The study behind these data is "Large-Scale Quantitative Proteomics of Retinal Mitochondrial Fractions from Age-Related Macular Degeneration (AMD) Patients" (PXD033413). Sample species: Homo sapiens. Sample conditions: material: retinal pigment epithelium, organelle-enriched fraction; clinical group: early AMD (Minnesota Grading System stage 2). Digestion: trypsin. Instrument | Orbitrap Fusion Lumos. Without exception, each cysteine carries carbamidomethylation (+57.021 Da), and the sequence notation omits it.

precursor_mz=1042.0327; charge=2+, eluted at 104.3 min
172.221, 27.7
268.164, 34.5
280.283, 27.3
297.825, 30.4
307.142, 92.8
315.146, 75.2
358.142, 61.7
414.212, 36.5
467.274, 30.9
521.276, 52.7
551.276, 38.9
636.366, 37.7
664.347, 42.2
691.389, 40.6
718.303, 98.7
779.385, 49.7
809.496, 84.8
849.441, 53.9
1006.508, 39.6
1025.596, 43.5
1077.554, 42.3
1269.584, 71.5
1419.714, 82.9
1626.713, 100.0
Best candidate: WQVHLDQVEVASGLTLCK
ID confidence: 99%
Error: -2.9 ppm; Cleavages seen: 10 of 17; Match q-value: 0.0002; Taxon: Homo sapiens; Precursor neutral mass: 2082.051 Da; Specificity: one end was not made by the enzyme
Peaks accounted for:
y2	307.14
y13	1419.71
b2	315.15
y8	849.44
y4	521.28
b6	779.39
y10	1077.55
b5	664.35
y6	691.39
b8	1006.51
b4	551.28
b3	414.21